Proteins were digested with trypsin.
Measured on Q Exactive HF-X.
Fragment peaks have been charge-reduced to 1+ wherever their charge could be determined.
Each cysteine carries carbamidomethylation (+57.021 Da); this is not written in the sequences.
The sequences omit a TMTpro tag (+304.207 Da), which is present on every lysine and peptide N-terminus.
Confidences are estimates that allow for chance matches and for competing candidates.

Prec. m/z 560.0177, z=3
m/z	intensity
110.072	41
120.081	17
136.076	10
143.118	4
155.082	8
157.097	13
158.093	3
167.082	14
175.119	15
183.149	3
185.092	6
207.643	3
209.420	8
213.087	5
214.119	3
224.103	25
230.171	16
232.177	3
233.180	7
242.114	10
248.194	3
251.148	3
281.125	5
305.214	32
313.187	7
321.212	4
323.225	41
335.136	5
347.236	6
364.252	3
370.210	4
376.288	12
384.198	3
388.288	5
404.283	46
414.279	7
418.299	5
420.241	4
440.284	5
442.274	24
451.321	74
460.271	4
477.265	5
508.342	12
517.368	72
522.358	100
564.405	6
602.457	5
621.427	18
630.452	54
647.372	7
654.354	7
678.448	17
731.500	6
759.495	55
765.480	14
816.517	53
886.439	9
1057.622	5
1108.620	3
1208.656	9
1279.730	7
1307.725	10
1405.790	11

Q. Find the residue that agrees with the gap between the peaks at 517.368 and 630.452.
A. Delta = 113.084; match: leucine or isoleucine (L/I) (residue mass 113.084).

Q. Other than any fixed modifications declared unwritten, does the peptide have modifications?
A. Nope.

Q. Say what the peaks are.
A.
y1	451.321
y2	522.358
y3	621.427
y4	678.448
y5	765.480
b1	404.283
b2	517.368
b3	630.452
b4	759.495
b5	816.517
b8	1057.622
a1	376.288
a3	602.457
a4	731.500
internal-GP	155.082
internal-GV	157.097
internal-PS-H2O	167.082
internal-PS	185.092
internal-GPS-H2O	224.103
internal-GPS	242.114
whole tag	305.214

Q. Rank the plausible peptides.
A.
* VLLEGPSGVAK 0.99